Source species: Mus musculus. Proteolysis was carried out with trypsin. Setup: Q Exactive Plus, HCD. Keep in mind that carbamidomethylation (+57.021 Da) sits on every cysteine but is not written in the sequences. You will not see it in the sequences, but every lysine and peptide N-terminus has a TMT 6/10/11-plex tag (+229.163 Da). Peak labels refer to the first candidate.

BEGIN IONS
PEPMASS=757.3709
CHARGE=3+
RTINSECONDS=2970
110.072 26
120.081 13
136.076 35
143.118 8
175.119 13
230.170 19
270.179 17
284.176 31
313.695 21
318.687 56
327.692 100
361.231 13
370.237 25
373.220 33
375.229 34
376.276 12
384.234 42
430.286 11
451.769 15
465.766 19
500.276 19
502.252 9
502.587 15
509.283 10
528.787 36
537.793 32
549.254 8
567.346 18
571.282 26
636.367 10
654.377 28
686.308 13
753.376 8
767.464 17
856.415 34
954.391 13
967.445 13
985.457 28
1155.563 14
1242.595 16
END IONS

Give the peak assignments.
immonium H at 110.07 | immonium Y at 136.08 | y1 at 175.12 | tag ion at 230.17 | b3^2 at 284.18 | b4-18^2 at 318.69 | b4^2 at 327.69 | y3 at 373.22 | b5-18^2 at 375.23 | b5^2 at 384.23 | b2 at 430.29 | b6^2 at 465.77 | b7-18^2 at 500.28 | b7^2 at 509.28 | b8-18^2 at 528.79 | b8^2 at 537.79 | b3 at 567.35 | y5-98 at 571.28 | b4-18 at 636.37 | b4 at 654.38 | y6-98 at 686.31 | b5 at 767.46 | y8-98 at 856.42 | y8 at 954.39 | y9-98 at 985.46 | y11-98 at 1155.56 | y12-98 at 1242.60

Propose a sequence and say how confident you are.
ISHSLYSGIEGLDES[Phospho]PTR (prob. 98%)

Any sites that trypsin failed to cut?
It has none.

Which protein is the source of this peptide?
Partitioning defective 3 homolog (Pard3, Q99NH2), residues 714 to 731.

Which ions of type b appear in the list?
b2, b3, b4, b5, b6, b7 and b8.